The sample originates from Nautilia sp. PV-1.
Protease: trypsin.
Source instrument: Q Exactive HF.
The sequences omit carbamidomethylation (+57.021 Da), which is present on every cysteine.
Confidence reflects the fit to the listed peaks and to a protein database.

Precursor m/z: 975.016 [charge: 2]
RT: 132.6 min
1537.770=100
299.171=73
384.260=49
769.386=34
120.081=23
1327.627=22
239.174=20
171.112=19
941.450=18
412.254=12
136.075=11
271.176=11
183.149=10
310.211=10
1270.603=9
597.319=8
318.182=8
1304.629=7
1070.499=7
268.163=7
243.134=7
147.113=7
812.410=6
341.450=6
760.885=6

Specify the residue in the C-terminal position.
It is lysine (K).

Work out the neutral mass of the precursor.
Neutral mass: 1948.017 Da; formula: (m/z − 1.00728) × 2.

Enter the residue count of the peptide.
Peptide length = 19 residues.

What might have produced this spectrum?
GIAGIPIGSIEESQSYLSK, probability 99%

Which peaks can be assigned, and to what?
147.11 y1 | 597.32 y5 | 812.41 y7 | 941.45 y8 | 1070.50 y9 | 1270.60 y11 | 1327.63 y12 | 1537.77 y14 | 769.39 y14²⁺ | 171.11 b2 | 299.17 b4 | 412.25 b5 | 760.89 y14-NH3²⁺ | 271.18 a4 | 384.26 a5 | 243.13 internal IE | 268.16 internal GIP | 136.08 imm. Y

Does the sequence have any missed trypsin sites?
It has none.

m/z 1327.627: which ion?
The m/z 1327.627 peak is y12, meaning the last 12 residues (GSIEESQSYLSK), charge 1+.